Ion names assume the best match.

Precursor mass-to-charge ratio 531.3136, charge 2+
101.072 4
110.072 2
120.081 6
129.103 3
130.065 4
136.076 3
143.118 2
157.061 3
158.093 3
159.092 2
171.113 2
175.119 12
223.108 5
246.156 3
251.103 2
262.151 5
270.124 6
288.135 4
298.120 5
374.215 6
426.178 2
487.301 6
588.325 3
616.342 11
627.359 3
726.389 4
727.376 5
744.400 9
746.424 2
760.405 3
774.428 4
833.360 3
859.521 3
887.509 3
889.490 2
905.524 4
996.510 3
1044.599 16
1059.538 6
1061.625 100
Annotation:
101.072,imm. Q
120.081,imm. F
158.093,y1-NH3
175.119,y1
627.359,b6
774.428,b7
859.521,a8
887.509,b8
905.524,y8
1061.625,precursor
Candidate: RSQVGVFLR 0.90
Modified residues: none; Calculated monoisotopic mass: 1060.6142 Da; Explained intensity: 52%; Cleavages seen: 4 of 8; Observed mass: 1060.613 Da

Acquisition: Organism(s): Trypanosoma brucei. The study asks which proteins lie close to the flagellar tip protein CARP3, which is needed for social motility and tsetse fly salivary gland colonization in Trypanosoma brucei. Sample details: material: cells; time: bloodstream form. Cleavage enzyme: trypsin. What were the spectra measured on? Q Exactive. The peak lists were processed by MaxQuant, which moves fragments of known charge to their 1+ m/z.